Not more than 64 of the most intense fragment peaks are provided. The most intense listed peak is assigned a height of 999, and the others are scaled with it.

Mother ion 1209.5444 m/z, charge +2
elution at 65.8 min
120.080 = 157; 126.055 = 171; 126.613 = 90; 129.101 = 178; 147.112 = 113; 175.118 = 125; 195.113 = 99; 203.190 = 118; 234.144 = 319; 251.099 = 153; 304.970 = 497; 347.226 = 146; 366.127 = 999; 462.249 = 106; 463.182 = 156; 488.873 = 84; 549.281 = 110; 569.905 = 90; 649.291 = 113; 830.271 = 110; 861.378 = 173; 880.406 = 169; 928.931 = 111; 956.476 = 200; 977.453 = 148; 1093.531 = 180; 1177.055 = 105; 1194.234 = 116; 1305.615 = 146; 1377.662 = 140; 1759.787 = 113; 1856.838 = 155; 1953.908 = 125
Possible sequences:
1) SYDVPPPPMEPDHPFYSN(deam)ISK (prob. 99%)
Mods: deamidation on N18
Molecular formula: C111H156N24O35S
Calculated monoisotopic mass: 2417.0886 Da
Precursor error: -5.9 ppm
Bonds covered: 13 of 20
Protein: Phosphoglycerate mutase 1 (Pgam1, Q9DBJ1)
Location: 118-138
Protein's organism: Mus musculus
Measured neutral mass: 2417.074 Da
Fragment annotation: 120.080 imm(F), 129.101 y1-H2O, 147.112 y1, 195.113 int(PP), 234.144 y2, 251.099 b2, 347.226 y3, 366.127 b3, 462.249 y4, 549.281 y5, 880.406 y15++, 928.931 y16++, 956.476 y8, 977.453 y17++, 1093.531 y9, 1305.615 y11, 1759.787 y15, 1856.838 y16, 1953.908 y17

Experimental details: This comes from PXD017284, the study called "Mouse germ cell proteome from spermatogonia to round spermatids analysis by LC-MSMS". The sample was taken from Mus musculus. Sample details: material: male germ cells; fraction: fraction 1. Digestion protease: trypsin. Run on Q Exactive HF, fragmented with HCD.